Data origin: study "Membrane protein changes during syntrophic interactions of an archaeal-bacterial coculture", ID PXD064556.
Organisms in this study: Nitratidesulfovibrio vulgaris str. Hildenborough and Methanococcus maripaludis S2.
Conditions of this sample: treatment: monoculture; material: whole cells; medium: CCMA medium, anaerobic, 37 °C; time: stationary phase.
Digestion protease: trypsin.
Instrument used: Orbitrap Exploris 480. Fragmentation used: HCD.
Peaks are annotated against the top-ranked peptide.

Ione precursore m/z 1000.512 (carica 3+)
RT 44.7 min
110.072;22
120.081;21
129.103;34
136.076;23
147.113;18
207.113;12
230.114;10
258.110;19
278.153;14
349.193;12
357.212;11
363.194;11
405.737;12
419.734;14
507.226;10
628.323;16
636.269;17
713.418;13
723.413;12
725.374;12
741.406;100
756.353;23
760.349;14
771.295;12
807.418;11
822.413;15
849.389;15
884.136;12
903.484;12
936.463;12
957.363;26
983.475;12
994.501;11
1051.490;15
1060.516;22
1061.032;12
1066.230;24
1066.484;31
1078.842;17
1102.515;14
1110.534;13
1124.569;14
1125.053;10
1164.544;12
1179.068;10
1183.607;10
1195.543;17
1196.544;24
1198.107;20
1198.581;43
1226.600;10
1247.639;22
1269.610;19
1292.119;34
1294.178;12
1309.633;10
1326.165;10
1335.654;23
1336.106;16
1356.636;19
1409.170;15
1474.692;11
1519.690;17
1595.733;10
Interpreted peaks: 147.113 is y1 +K; 278.153 is y2 +M; 349.193 is y3 +A; 822.413 is y8; 1060.516 is y18(2+); 1124.569 is y19(2+) +K; 1198.107 is y20(2+) +F; 1247.639 is y21(2+) +V; 1269.610 is b22(2+); 1326.165 is b23(2+) +I; 129.103 is y1-H2O; 1196.544 is y11-NH3; 207.113 is a2; 994.501 is precursor-H2O(3+); 110.072 is imm(H); 120.081 is imm(F); 136.076 is imm(Y)
Proposed peptide: AYDGVVFKLEEHIERLYDSADSIAMK
Probability: 45%
Alternative assignments: AYDGVVFKLEEHIERLYDSADSLAMK (45%)
Neutral mass: 2998.514 Da
Probable second peptide in the scan: ADAFGNDISDMLIEDMNK [z=2] - 258.110 is b3; 507.226 is y4; 636.269 is y5; 1195.543 is y10